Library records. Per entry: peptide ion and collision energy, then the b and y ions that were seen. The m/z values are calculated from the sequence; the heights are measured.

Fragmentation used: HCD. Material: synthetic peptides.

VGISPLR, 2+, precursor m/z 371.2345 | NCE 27
```text
Peak: 157.097, Intensity: 11 b2
Peak: 175.119, Intensity: 6 y1
Peak: 236.648, Intensity: 1 y4(2+)
Peak: 270.181, Intensity: 2 b3
Peak: 288.203, Intensity: 1 y2
Peak: 293.190, Intensity: 1 y5(2+)
Peak: 357.213, Intensity: 1 b4
Peak: 385.256, Intensity: 25 y3
Peak: 472.288, Intensity: 65 y4
Peak: 567.350, Intensity: 1 b6
Peak: 585.372, Intensity: 26 y5
Peak: 642.393, Intensity: 100 y6
```

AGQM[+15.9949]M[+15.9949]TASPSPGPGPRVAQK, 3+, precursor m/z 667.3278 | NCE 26
```text
Peak: 129.066, Intensity: 7 b2
Peak: 147.113, Intensity: 9 y1
Peak: 257.124, Intensity: 23 b3
Peak: 346.208, Intensity: 2 y3
Peak: 404.160, Intensity: 28 b4
Peak: 426.756, Intensity: 15 y8(2+)
Peak: 503.793, Intensity: 74 y10(2+)
Peak: 547.309, Intensity: 7 y11(2+)
Peak: 551.195, Intensity: 12 b5
Peak: 595.836, Intensity: 100 y12(2+)
Peak: 639.352, Intensity: 94 y13(2+)
Peak: 652.243, Intensity: 9 b6
Peak: 674.870, Intensity: 61 y14(2+)
Peak: 698.431, Intensity: 2 y6
Peak: 723.280, Intensity: 14 b7
Peak: 725.394, Intensity: 71 y15(2+)
Peak: 798.912, Intensity: 61 y16(2+)
Peak: 810.312, Intensity: 15 b8
Peak: 852.505, Intensity: 10 y8
Peak: 863.406, Intensity: 7 b18(2+)
Peak: 872.429, Intensity: 48 y17(2+)
Peak: 909.526, Intensity: 8 y9
Peak: 927.435, Intensity: 6 b19(2+)
Peak: 936.459, Intensity: 3 y18(2+)
Peak: 994.397, Intensity: 13 b10
Peak: 1006.579, Intensity: 13 y10
Peak: 1190.664, Intensity: 3 y12
```

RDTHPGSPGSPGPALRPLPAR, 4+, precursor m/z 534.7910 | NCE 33
```text
Peak: 172.108, Intensity: 1 y3(2+)
Peak: 175.119, Intensity: 8 y1
Peak: 203.103, Intensity: 1 b5(3+)
Peak: 255.625, Intensity: 7 b4(2+)
Peak: 272.135, Intensity: 6 b2
Peak: 304.151, Intensity: 2 b5(2+)
Peak: 330.878, Intensity: 1 y9(3+)
Peak: 332.662, Intensity: 23 b6(2+)
Peak: 343.209, Intensity: 1 y3
Peak: 373.183, Intensity: 4 b3
Peak: 376.178, Intensity: 23 b7(2+)
Peak: 382.237, Intensity: 8 y11(3+)
Peak: 411.247, Intensity: 3 y12(3+)
Peak: 415.199, Intensity: 1 b13(3+)
Peak: 424.704, Intensity: 1 b8(2+)
Peak: 453.215, Intensity: 4 b9(2+)
Peak: 462.605, Intensity: 32 y14(3+)
Peak: 491.616, Intensity: 5 y15(3+)
Peak: 495.814, Intensity: 6 y9(2+)
Peak: 496.731, Intensity: 5 b10(2+)
Peak: 510.242, Intensity: 100 b4
Peak: 524.325, Intensity: 6 y10(2+)
Peak: 528.606, Intensity: 1 b16(3+)
Peak: 542.974, Intensity: 39 y17(3+)
Peak: 553.346, Intensity: 6 y5
Peak: 572.851, Intensity: 49 y11(2+)
Peak: 573.768, Intensity: 2 b12(2+)
Peak: 598.652, Intensity: 1 b18(3+)
Peak: 616.367, Intensity: 18 y12(2+)
Peak: 622.343, Intensity: 1 y19(3+)
Peak: 644.878, Intensity: 34 y13(2+)
Peak: 654.682, Intensity: 1 b20(3+)
Peak: 657.813, Intensity: 1 b14(2+)
Peak: 664.316, Intensity: 3 b6
Peak: 693.404, Intensity: 98 y14(2+)
Peak: 736.920, Intensity: 22 y15(2+)
Peak: 751.348, Intensity: 7 b7
Peak: 765.431, Intensity: 25 y16(2+)
Peak: 813.957, Intensity: 11 y17(2+)
```

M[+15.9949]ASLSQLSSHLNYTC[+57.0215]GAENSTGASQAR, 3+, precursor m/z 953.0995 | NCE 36
```text
Peak: 175.119, Intensity: 29 y1
Peak: 219.080, Intensity: 100 b2
Peak: 246.156, Intensity: 10 y2
Peak: 306.112, Intensity: 33 b3
Peak: 461.247, Intensity: 15 y4
Peak: 589.305, Intensity: 41 y6
Peak: 690.353, Intensity: 27 y7
Peak: 777.385, Intensity: 55 y8
Peak: 891.428, Intensity: 53 y9
Peak: 1020.470, Intensity: 42 y10
Peak: 1091.508, Intensity: 32 y11
Peak: 1148.529, Intensity: 41 y12
Peak: 1308.560, Intensity: 44 y13
Peak: 1409.607, Intensity: 31 y14
Peak: 1686.714, Intensity: 12 y16
```

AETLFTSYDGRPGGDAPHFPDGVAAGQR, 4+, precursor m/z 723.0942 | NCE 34
```text
Peak: 175.119, Intensity: 15 y1
Peak: 201.087, Intensity: 45 b2
Peak: 302.135, Intensity: 33 b3
Peak: 360.199, Intensity: 3 y3
Peak: 415.219, Intensity: 3 b4
Peak: 431.236, Intensity: 4 y4
Peak: 435.725, Intensity: 24 y9(2+)
Peak: 502.273, Intensity: 8 y5
Peak: 509.259, Intensity: 6 y10(2+)
Peak: 577.789, Intensity: 3 y11(2+)
Peak: 621.307, Intensity: 5 y19(3+)
Peak: 626.315, Intensity: 4 y12(2+)
Peak: 658.363, Intensity: 44 y7
Peak: 661.834, Intensity: 8 y13(2+)
Peak: 719.347, Intensity: 2 y14(2+)
Peak: 743.014, Intensity: 5 y22(3+)
Peak: 773.390, Intensity: 24 y8
Peak: 776.697, Intensity: 10 y23(3+)
Peak: 820.380, Intensity: 4 b24(3+)
Peak: 824.895, Intensity: 4 y17(2+)
Peak: 825.719, Intensity: 10 y24(3+)
Peak: 863.414, Intensity: 4 y25(3+)
Peak: 870.443, Intensity: 100 y9
Peak: 931.456, Intensity: 4 y19(2+)
Peak: 1017.511, Intensity: 12 y10
Peak: 1114.017, Intensity: 4 y22(2+)
Peak: 1164.541, Intensity: 2 y23(2+)
```

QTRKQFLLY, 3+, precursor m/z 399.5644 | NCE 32
```text
Peak: 182.081, Intensity: 100 y1
Peak: 257.658, Intensity: 1 b4(2+)
Peak: 295.165, Intensity: 8 y2
Peak: 321.688, Intensity: 2 b5(2+)
Peak: 386.215, Intensity: 20 b3
Peak: 395.222, Intensity: 3 b6(2+)
Peak: 451.764, Intensity: 3 b7(2+)
Peak: 508.306, Intensity: 2 b8(2+)
Peak: 514.310, Intensity: 8 b4
Peak: 642.368, Intensity: 15 b5
Peak: 789.437, Intensity: 8 b6
Peak: 902.521, Intensity: 7 b7
```

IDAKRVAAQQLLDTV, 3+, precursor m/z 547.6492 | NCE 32
```text
Peak: 118.086, Intensity: 50 y1
Peak: 219.134, Intensity: 49 y2
Peak: 229.118, Intensity: 27 b2
Peak: 300.155, Intensity: 2 b3
Peak: 334.161, Intensity: 4 y3
Peak: 413.251, Intensity: 2 b8(2+)
Peak: 477.280, Intensity: 13 b9(2+)
Peak: 541.309, Intensity: 98 b10(2+)
Peak: 584.352, Intensity: 26 b5
Peak: 597.851, Intensity: 100 b11(2+)
Peak: 654.393, Intensity: 22 b12(2+)
Peak: 683.420, Intensity: 5 b6
Peak: 711.907, Intensity: 81 b13(2+)
Peak: 754.457, Intensity: 11 b7
Peak: 762.431, Intensity: 8 b14(2+)
Peak: 825.494, Intensity: 9 b8
Peak: 953.553, Intensity: 11 b9
Peak: 1081.611, Intensity: 10 b10
Peak: 1194.695, Intensity: 8 b11
Peak: 1307.779, Intensity: 1 b12
```

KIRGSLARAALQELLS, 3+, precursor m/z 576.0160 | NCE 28
```text
Peak: 106.050, Intensity: 5 y1
Peak: 219.134, Intensity: 12 y2
Peak: 242.186, Intensity: 1 b2
Peak: 332.218, Intensity: 1 y3
Peak: 398.287, Intensity: 1 b3
Peak: 441.785, Intensity: 1 b8(2+)
Peak: 461.261, Intensity: 1 y4
Peak: 512.822, Intensity: 1 b10(2+)
Peak: 569.364, Intensity: 3 b11(2+)
Peak: 633.394, Intensity: 10 b12(2+)
Peak: 697.915, Intensity: 90 b13(2+)
Peak: 754.457, Intensity: 100 b14(2+)
Peak: 810.999, Intensity: 15 b15(2+)
```

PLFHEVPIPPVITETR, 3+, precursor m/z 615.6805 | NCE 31
```text
Peak: 175.119, Intensity: 1 y1
Peak: 211.144, Intensity: 1 b2
Peak: 276.167, Intensity: 7 y2
Peak: 312.661, Intensity: 1 b5(2+)
Peak: 358.213, Intensity: 1 b3
Peak: 362.195, Intensity: 8 b6(2+)
Peak: 405.209, Intensity: 1 y3
Peak: 408.235, Intensity: 14 y7(2+)
Peak: 410.721, Intensity: 14 b7(2+)
Peak: 456.761, Intensity: 100 y8(2+)
Peak: 467.263, Intensity: 2 b8(2+)
Peak: 495.271, Intensity: 2 b4
Peak: 506.257, Intensity: 6 y4
Peak: 515.790, Intensity: 2 b9(2+)
Peak: 564.316, Intensity: 1 b10(2+)
Peak: 619.341, Intensity: 12 y5
Peak: 624.314, Intensity: 11 b5
Peak: 718.409, Intensity: 6 y6
Peak: 723.382, Intensity: 34 b6
Peak: 815.462, Intensity: 36 y7
Peak: 820.435, Intensity: 6 b7
Peak: 912.515, Intensity: 23 y8
Peak: 933.519, Intensity: 28 b8
Peak: 1122.652, Intensity: 1 y10
```

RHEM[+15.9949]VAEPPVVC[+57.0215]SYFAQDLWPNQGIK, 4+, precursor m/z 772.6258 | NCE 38
```text
Peak: 147.113, Intensity: 15 y1
Peak: 260.197, Intensity: 3 y2
Peak: 280.164, Intensity: 2 y5(2+)
Peak: 285.626, Intensity: 21 b4(2+)
Peak: 317.218, Intensity: 9 y3
Peak: 328.690, Intensity: 11 y6(2+)
Peak: 335.160, Intensity: 20 b5(2+)
Peak: 355.171, Intensity: 4 b9(3+)
Peak: 370.679, Intensity: 11 b6(2+)
Peak: 423.210, Intensity: 6 b3
Peak: 435.200, Intensity: 11 b7(2+)
Peak: 445.277, Intensity: 11 y4
Peak: 483.727, Intensity: 48 b8(2+)
Peak: 532.253, Intensity: 11 b9(2+)
Peak: 559.320, Intensity: 13 y5
Peak: 570.245, Intensity: 10 b4
Peak: 581.787, Intensity: 14 b10(2+)
Peak: 631.322, Intensity: 10 b11(2+)
Peak: 656.373, Intensity: 100 y6
Peak: 669.314, Intensity: 11 b5
Peak: 711.337, Intensity: 4 b12(2+)
Peak: 740.351, Intensity: 9 b6
Peak: 842.452, Intensity: 21 y7
Peak: 869.393, Intensity: 64 b7
Peak: 955.536, Intensity: 9 y8
Peak: 966.446, Intensity: 4 b8
Peak: 1070.563, Intensity: 9 y9
Peak: 1162.567, Intensity: 8 b10
Peak: 1198.621, Intensity: 4 y10
Peak: 1261.636, Intensity: 6 b11
Peak: 1269.659, Intensity: 3 y11
```